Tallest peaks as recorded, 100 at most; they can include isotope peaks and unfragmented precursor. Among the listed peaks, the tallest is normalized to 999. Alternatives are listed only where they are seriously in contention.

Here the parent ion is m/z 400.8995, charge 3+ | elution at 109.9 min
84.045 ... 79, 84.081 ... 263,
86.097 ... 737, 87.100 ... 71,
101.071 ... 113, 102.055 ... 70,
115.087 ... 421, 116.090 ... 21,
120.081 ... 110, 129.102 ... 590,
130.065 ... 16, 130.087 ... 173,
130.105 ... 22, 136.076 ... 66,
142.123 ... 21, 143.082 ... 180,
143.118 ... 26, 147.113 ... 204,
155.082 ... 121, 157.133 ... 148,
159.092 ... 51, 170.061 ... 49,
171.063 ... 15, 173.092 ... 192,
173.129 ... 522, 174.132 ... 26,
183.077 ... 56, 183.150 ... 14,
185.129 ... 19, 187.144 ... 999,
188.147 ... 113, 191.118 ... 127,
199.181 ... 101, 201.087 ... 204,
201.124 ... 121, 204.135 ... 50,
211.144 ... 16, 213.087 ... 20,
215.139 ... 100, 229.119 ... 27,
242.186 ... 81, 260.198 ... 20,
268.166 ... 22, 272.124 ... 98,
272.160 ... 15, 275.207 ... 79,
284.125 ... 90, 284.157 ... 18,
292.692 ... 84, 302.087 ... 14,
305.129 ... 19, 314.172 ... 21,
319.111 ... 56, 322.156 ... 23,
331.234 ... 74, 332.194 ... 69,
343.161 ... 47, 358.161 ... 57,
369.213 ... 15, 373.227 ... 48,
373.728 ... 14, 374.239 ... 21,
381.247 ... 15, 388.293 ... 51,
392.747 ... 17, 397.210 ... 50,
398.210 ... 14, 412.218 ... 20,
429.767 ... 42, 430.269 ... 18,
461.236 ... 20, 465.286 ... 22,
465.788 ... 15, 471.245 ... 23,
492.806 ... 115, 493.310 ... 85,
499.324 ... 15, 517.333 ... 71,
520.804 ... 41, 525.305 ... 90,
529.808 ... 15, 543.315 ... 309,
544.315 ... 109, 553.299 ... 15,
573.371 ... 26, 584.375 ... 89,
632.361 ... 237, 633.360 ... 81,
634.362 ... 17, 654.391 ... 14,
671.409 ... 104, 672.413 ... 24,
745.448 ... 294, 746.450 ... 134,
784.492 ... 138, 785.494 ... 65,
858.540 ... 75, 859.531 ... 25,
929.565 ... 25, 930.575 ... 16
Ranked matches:
#1 AAEAIIN(+0.98)ELKK	99%
PTMs: deamidation on N7; Precursor mass error: +0.4 ppm; Backbone bonds with an ion: 9 of 10; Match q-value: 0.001; From protein: Chaperonin GroEL (groEL, P42383); Location: 122-132; Protein's organism: Helicobacter pylori; Measured neutral mass: 1199.677 Da
Peak identities: 147.113 y1+ +K, 275.207 y2+ +K, 388.293 y3+ +L, 517.333 y4+ +E, 632.361 y5+ +N(+0.98), 745.448 y6+ +I, 373.227 y6++, 858.540 y7+ +I, 429.767 y7++, 929.565 y8+ +A, 465.286 y8++, 529.808 y9++ +E, 143.082 b2+ +AA, 272.124 b3+ +E, 343.161 b4+ +A, 129.102 y1-H2O+, 130.087 y1-NH3+, 499.324 y4-H2O+, 520.804 y9-H2O++, 115.087 a2+, 314.172 internal EAI, 358.161 internal IN(+0.98)E, 471.245 internal IIN(+0.98)E, 84.045 imm E-H2O, 84.081 imm K-NH3, 86.097 imm L/I, 102.055 imm E, 87.100 imm L/I 13C, 116.090 a2+ 13C, 130.105 y1-H2O+ 13C, 373.728 y6++ 13C, 430.269 y7++ 13C, 465.788 y8++ 13C, 633.360 y5+ 13C, 634.362 y5+ 13C2, 746.450 y6+ 13C, 930.575 y8+ 13C

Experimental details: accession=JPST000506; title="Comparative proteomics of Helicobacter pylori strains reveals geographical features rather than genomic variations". Recorded for this sample: organism: Helicobacter pylori. Proteins were cut into peptides with trypsin.